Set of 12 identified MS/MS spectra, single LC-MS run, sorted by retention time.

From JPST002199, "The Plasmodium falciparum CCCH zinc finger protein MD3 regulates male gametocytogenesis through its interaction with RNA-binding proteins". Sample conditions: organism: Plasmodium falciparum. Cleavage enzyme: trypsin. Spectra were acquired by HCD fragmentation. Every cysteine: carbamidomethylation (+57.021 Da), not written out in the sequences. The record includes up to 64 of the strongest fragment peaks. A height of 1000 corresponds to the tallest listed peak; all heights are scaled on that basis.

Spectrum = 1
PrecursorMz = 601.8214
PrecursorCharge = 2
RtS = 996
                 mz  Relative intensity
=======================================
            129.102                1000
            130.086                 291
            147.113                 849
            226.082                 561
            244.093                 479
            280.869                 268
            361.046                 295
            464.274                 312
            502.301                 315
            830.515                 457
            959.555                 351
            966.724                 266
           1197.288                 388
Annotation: 147.113 [y_1], 502.301 [y_4], 830.515 [y_7], 959.555 [y_8], 244.093 [b_2], 129.102 [y_1-H2O], 130.086 [y_1-NH3], 226.082 [b_2-H2O]
Sequence: ENESLKNQLK, probability 90%
Backbone bonds with an ion: 4 of 9

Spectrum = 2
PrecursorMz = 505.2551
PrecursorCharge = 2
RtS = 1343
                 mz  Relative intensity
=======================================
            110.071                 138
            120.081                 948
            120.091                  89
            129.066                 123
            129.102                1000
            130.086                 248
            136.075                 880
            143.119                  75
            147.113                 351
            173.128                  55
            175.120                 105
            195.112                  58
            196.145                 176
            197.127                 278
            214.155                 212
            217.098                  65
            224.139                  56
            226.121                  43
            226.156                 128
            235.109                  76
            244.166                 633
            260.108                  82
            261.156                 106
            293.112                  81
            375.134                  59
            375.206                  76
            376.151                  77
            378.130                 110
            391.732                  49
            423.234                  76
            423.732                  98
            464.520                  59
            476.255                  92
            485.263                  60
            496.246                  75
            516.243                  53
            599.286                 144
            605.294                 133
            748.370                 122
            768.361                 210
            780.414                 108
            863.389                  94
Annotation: 147.113 [y_1], 244.166 [y_2], 375.206 [y_3], 476.255 [y_4], 605.294 [y_5], 768.361 [y_6], 863.389 [b_7], 129.102 [y_1-H2O], 130.086 [y_1-NH3], 226.156 [y_2-H2O], 224.139 [b_2-H2O], 516.243 [b_4-H2O], 214.155 [a_2], 496.246 [parent-H2O++], 293.112 [internal YE], 136.075 [immonium Y]
Sequence: QIYETMPK, probability 99%
Backbone bonds with an ion: 6 of 7

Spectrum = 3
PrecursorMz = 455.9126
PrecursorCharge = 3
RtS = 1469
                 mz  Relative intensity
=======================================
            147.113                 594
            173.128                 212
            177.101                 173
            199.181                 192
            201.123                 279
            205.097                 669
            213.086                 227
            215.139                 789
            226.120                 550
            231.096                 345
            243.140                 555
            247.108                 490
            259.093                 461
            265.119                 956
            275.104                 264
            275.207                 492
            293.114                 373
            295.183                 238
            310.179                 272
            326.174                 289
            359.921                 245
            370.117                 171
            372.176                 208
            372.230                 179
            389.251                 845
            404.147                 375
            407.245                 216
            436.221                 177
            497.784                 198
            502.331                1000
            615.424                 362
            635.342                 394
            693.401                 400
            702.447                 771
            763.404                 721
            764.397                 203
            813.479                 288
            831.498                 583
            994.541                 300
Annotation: 147.113 [y_1], 275.207 [y_2], 389.251 [y_3], 502.331 [y_4], 615.424 [y_5], 702.447 [y_6], 831.498 [y_7], 994.541 [y_8], 497.784 [y_8++], 372.176 [b_3], 372.230 [y_3-NH3], 813.479 [y_7-H2O], 407.245 [y_7-H2O++], 215.139 [a_2], 173.128 [internal SI-CO], 201.123 [internal SI], 231.096 [internal EE-CO], 259.093 [internal EE], 265.119 [internal EY-CO], 275.104 [internal EY-H2O], 293.114 [internal EY]
Sequence: IEEYESIINKK, probability 99%
Backbone bonds with an ion: 8 of 10

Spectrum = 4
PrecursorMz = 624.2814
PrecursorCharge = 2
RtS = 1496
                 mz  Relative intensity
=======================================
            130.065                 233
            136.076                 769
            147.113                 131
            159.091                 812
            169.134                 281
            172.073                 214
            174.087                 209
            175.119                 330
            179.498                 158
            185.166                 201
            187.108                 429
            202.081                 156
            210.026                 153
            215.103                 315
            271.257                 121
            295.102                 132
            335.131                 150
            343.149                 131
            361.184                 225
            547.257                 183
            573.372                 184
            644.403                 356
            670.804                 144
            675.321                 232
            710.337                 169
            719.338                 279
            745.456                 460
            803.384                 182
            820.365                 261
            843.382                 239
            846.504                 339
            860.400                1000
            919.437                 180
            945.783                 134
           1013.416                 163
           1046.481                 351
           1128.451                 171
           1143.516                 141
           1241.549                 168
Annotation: 175.119 [y_1], 361.184 [y_3], 547.257 [y_4], 675.321 [y_5], 803.384 [y_6], 860.400 [y_7], 1046.481 [y_8], 202.081 [b_2], 843.382 [y_7-NH3], 174.087 [a_2], 159.091 [immonium W]
Sequence: NSWGQQWGER, probability 99%
Backbone bonds with an ion: 7 of 9

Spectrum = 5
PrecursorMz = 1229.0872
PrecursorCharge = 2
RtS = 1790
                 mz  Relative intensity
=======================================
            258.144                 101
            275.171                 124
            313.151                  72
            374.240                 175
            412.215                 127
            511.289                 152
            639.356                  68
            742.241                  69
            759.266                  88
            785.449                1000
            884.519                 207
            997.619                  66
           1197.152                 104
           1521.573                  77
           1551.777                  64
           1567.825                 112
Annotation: 275.171 [y_2], 374.240 [y_3], 785.449 [y_7], 884.519 [y_8], 1567.825 [y_14], 258.144 [y_2-NH3], 759.266 [b_7-H2O], 313.151 [internal PTN], 511.289 [internal PTNVV]
Sequence: EEGMDNTINNNNNIVPTNVVQK, probability 90%
Backbone bonds with an ion: 5 of 21

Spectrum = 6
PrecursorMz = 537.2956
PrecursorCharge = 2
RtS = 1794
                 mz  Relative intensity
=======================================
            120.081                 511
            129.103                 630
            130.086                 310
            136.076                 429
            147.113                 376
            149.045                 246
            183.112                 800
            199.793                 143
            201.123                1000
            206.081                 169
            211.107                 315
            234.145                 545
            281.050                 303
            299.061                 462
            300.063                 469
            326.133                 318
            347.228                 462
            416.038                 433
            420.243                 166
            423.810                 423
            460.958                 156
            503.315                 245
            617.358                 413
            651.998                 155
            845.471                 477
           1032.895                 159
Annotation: 147.113 [y_1], 234.145 [y_2], 347.228 [y_3], 503.315 [y_5], 617.358 [y_6], 845.471 [y_8], 129.103 [y_1-H2O], 130.086 [y_1-NH3], 211.107 [b_2-H2O], 326.133 [b_3-H2O], 201.123 [a_2]
Sequence: EVDLNGVLSK, probability 99%
Backbone bonds with an ion: 6 of 9

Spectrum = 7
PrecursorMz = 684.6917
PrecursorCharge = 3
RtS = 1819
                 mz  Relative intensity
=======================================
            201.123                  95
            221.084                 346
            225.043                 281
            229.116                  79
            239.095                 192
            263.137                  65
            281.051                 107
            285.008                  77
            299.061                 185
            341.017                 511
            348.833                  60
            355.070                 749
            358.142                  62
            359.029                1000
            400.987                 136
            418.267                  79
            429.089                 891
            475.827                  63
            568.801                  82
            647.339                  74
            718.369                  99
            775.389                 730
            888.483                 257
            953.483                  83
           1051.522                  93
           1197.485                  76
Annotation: 418.267 [y_4], 647.339 [y_6], 718.369 [y_7], 775.389 [y_8], 888.483 [y_9], 263.137 [b_2], 1051.522 [b_10], 953.483 [b_19++], 201.123 [y_4-NH3++]
Sequence: VYKNGSSVDTLLGANDSALK, probability 90%
Backbone bonds with an ion: 8 of 19

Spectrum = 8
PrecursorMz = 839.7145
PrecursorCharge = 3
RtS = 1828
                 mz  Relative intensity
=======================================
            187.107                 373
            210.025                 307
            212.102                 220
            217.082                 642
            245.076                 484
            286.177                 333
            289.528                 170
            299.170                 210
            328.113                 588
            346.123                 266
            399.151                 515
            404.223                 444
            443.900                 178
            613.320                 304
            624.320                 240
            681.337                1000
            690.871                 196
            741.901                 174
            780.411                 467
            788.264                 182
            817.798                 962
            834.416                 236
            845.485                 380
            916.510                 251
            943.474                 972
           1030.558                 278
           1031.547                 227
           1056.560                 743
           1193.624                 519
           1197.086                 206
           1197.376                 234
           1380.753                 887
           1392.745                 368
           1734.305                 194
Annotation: 624.320 [y_5], 681.337 [y_6], 780.411 [y_7], 943.474 [y_8], 1056.560 [y_9], 690.871 [y_12++], 245.076 [b_2], 346.123 [b_3], 328.113 [b_3-H2O], 399.151 [b_4-H2O], 217.082 [a_2], 212.102 [internal PN]
Sequence: DETAASDCADTPNILYVGPHQSR, probability 90%
Backbone bonds with an ion: 8 of 22
Likely also present: SVVAQYNASQLITQR, charge 2, m/z 839.45; its peaks: 187.107 [b_2], 286.177 [b_3], 404.223 [y_3], 845.485 [y_7], 1030.558 [y_9], 1193.624 [y_10]

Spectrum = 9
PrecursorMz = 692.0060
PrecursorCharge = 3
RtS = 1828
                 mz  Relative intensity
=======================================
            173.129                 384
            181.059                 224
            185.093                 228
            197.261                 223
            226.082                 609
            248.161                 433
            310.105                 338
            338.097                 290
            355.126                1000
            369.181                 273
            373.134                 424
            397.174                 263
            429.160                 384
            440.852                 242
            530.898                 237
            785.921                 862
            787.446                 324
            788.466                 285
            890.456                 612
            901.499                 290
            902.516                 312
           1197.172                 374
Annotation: 248.161 [y_2], 787.446 [y_7], 901.499 [y_8], 785.921 [y_14++], 373.134 [b_3], 226.082 [b_2-H2O], 355.126 [b_3-H2O], 185.093 [internal PS], 429.160 [internal PSED]
Sequence: ENEMPSEDLKNPSELITK, probability 90%
Backbone bonds with an ion: 5 of 17

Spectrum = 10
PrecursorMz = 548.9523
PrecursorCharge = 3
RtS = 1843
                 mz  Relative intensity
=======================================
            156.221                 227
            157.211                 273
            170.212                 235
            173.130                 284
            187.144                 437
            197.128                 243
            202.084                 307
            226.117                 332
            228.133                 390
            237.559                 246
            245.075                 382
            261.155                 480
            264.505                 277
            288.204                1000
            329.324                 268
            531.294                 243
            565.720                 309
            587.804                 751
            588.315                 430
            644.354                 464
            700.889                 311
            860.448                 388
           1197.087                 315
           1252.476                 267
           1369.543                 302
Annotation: 261.155 [y_2], 860.448 [y_7], 587.804 [y_10++], 644.354 [y_11++], 700.889 [y_12++], 245.075 [b_2]
Sequence: EDLINSLKNDELNK, probability 90%
Backbone bonds with an ion: 5 of 13

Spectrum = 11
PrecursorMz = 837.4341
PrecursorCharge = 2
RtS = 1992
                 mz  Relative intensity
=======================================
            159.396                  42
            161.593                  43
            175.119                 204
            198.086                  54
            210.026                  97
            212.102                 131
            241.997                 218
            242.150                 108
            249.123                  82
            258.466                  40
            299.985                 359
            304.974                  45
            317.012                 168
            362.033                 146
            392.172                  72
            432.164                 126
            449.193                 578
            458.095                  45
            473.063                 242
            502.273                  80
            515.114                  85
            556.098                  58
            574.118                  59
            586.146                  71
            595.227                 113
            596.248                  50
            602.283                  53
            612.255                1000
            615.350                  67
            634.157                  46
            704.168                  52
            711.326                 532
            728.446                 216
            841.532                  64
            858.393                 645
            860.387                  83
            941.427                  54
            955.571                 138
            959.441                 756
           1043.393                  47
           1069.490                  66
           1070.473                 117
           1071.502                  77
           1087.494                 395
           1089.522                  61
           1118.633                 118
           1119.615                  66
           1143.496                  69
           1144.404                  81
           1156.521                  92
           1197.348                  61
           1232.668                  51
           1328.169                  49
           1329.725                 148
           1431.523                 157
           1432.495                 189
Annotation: 175.119 [y_1], 502.273 [y_4], 615.350 [y_5], 728.446 [y_6], 841.532 [y_7], 955.571 [y_8], 1118.633 [y_9], 1232.668 [y_10], 1329.725 [y_11]
Sequence: ETNPNYNILINNVR, probability 90%
Backbone bonds with an ion: 9 of 13

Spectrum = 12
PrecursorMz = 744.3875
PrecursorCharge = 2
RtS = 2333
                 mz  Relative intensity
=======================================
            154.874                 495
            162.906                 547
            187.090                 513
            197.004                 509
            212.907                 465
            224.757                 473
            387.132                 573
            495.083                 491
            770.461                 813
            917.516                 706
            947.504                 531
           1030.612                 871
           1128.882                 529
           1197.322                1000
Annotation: 770.461 [y_7], 917.516 [y_8], 1030.612 [y_9], 387.132 [b_3]
Sequence: CPEALFNPTLIGR, probability 90%
Backbone bonds with an ion: 4 of 12